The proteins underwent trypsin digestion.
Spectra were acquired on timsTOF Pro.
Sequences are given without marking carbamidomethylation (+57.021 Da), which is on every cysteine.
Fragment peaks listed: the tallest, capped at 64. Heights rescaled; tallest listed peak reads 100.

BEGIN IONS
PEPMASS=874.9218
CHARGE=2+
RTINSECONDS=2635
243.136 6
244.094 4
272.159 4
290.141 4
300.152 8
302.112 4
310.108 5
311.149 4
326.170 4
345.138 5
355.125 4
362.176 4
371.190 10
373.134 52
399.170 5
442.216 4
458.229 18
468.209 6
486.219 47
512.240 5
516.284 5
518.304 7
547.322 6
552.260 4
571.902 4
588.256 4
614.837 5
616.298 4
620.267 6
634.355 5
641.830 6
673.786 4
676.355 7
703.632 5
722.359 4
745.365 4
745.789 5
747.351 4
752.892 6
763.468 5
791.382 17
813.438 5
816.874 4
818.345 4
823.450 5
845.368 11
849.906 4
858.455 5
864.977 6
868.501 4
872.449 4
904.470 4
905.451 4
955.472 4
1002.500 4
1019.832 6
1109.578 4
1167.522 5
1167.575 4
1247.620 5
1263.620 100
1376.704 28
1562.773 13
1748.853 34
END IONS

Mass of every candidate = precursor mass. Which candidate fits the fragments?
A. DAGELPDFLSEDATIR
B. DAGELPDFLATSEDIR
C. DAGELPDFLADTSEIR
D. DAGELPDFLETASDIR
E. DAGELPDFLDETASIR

E, which is DAGELPDFLDETASIR. The number of matched b and y ions is 9 for A, 9 for B, 9 for C, 9 for D and 11 for E.

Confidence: very high
Peak labels: {"b3": 244.094, "internal-ASI": 272.159, "internal-GEL": 300.152, "internal-LPD": 326.170, "a4": 345.138, "b4-H2O": 355.125, "internal-AGEL": 371.190, "b4": 373.134, "b5-H2O": 468.209, "b5": 486.219, "y5": 547.322, "y6": 676.355, "y7": 791.382, "b8": 845.368, "y8": 904.470, "y11": 1263.620, "y12": 1376.704, "y14": 1562.773}